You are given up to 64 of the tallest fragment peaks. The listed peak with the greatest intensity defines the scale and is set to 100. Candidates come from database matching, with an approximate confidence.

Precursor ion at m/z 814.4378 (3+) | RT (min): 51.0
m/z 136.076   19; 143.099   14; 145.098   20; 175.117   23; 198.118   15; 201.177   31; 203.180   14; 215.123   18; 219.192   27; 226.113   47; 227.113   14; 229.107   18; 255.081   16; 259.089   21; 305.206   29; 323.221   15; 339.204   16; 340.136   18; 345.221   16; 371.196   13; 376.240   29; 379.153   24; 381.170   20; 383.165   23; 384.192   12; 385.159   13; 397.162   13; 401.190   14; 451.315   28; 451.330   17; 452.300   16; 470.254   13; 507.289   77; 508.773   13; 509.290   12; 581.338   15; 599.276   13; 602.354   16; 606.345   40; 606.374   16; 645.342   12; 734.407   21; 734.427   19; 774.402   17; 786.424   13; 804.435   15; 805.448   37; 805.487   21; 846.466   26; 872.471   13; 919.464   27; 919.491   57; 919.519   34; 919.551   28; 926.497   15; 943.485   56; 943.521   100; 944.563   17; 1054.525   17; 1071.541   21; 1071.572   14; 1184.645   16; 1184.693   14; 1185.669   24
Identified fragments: y1 +R 175.117, y3 +LG 345.221, y7 846.466, y8 +P 943.521, y9 +Q 1071.572, y10 +L 1184.645, b2 +[+304.2054]-AM 507.289, b4 +VQ 734.427, b5 +A 805.448, b6 +N 919.491, y9-NH3 1054.525, internal PQI 339.204
Top hit: [+304.2054]-AMVQANPQILQPMLQELGR
Match probability: 99%
Alternative assignments: none close
Modified residues: an iTRAQ 8-plex tag on the N-terminus; Chemical formula: C99[13C]7H181N30[15N]O30S2; Error: -13.2 ppm; Cleavages seen: 10 of 18; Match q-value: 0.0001; Protein's organism: Arachis hypogaea; Observed mass: 2440.292 Da; Residues whose order the peaks leave open: A1-M2, V3-Q4, P7-I9, M13-E16, L17-G18

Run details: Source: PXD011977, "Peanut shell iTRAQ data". The sample analysed here came from Arachis hypogaea. Experimental condition: run type: fraction series; material: shell; extract: high-pH reversed-phase peptide fraction; itraq channels: mixed treatment conditions. The proteins underwent trypsin digestion. Analysis was carried out on TripleTOF 5600.